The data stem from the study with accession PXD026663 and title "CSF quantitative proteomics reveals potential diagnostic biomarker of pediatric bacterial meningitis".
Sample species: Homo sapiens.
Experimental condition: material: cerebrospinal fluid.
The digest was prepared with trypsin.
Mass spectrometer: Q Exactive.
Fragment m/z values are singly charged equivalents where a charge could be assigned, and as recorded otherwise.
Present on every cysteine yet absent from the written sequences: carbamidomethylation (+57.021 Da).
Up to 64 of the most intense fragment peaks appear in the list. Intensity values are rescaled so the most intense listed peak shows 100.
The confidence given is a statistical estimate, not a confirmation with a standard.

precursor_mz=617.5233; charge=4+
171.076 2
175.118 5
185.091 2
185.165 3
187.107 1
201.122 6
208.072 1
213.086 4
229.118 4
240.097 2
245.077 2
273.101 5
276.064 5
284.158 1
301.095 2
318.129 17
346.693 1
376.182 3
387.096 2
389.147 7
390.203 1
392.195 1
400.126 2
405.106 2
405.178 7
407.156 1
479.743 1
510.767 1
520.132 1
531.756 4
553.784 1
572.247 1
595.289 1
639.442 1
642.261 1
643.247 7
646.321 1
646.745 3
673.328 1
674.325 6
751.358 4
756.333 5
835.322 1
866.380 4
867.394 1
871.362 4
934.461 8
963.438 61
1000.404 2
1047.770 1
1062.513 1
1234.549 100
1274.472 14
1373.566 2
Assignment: QQCKDIDECDIVPDACKGGMK (90%)
Mods: only the fixed ones | Monoisotopic mass: 2466.0648 Da | Precursor error: -0.3 ppm | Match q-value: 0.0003 | Protein match: EGF-containing fibulin-like extracellular matrix protein 1 (EFEMP1, Q12805) | Position in protein: 40-60 | Protein's organism: Homo sapiens | Order taken from the database: Q1-D10, A15-K17, G18-K21
Labelled peaks:
171.076 2 unassigned
175.118 5 unassigned
185.091 2 unassigned
185.165 3 unassigned
187.107 1 unassigned
201.122 6 unassigned
208.072 1 unassigned
213.086 4 unassigned
229.118 4 unassigned
240.097 2 b2-NH3+
245.077 2 unassigned
273.101 5 unassigned
276.064 5 unassigned
284.158 1 unassigned
301.095 2 unassigned
318.129 17 unassigned
346.693 1 unassigned
376.182 3 y7++
387.096 2 internal DEC-H2O
389.147 7 internal CDI
390.203 1 unassigned
392.195 1 y4+
400.126 2 b3-NH3+
405.106 2 internal DEC
405.178 7 unassigned
407.156 1 unassigned
479.743 1 unassigned
510.767 1 unassigned
520.132 1 internal DECD
531.756 4 y10++
553.784 1 unassigned
572.247 1 internal PDACK
595.289 1 unassigned
639.442 1 unassigned
642.261 1 b5-H2O+
643.247 7 b5-NH3+
646.321 1 unassigned
646.745 3 b10++
673.328 1 unassigned
674.325 6 unassigned
751.358 4 y7+
756.333 5 b6-NH3+
835.322 1 unassigned
866.380 4 y8+
867.394 1 unassigned
871.362 4 b7-NH3+
934.461 8 unassigned
963.438 61 y9+
1000.404 2 b8-NH3+
1047.770 1 unassigned
1062.513 1 y10+
1234.549 100 unassigned
1274.472 14 b10-H2O+
1373.566 2 unassigned